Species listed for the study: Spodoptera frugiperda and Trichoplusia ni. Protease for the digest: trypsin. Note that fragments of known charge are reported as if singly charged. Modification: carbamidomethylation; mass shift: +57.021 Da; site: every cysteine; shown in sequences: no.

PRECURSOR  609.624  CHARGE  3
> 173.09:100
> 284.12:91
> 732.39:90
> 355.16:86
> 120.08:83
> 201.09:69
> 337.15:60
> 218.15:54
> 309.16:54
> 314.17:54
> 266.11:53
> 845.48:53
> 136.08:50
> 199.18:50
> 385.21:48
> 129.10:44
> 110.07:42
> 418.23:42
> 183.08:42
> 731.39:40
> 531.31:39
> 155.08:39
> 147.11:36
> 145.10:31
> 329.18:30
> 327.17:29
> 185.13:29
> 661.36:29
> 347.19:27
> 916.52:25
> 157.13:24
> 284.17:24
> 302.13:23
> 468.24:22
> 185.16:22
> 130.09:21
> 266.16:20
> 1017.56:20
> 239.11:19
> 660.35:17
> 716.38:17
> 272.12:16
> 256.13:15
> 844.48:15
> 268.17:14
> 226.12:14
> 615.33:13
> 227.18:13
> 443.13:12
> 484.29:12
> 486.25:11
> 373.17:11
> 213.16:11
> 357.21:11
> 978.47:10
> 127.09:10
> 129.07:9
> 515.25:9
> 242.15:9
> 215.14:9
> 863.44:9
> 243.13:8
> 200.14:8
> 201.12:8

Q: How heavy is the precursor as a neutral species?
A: First m/z − 1.00728, then × 3: 1825.850 Da.

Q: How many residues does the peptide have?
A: It contains 15 residues.

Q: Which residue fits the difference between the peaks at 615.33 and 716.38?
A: Subtraction gives 101.05, which matches the residue mass of threonine (T) (101.05).

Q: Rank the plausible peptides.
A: ILQCNGYDFTMVTHK
Confidence: 99%
Close rivals: -

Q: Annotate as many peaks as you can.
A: 110.07 immonium H, 120.08 immonium F, 129.10 y1-H2O+, 130.09 y1-NH3+, 136.08 immonium Y, 147.11 y1+, 199.18 a2+, 227.18 b2+, 266.16 y2-H2O+, 284.17 y2+, 484.29 y4+, 615.33 y5+, 716.38 y6+, 863.44 y7+, 978.47 y8+

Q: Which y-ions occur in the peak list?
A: y1, y2, y4, y5, y6, y7 and y8.

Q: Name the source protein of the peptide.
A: SFRICE_004963 (LOC118272989, A0A2H1V0G1, Spodoptera frugiperda), residues 85 to 99.

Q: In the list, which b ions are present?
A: b2.

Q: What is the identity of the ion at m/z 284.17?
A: m/z 284.17: y2+, the last 2 residues (HK), charge 1+.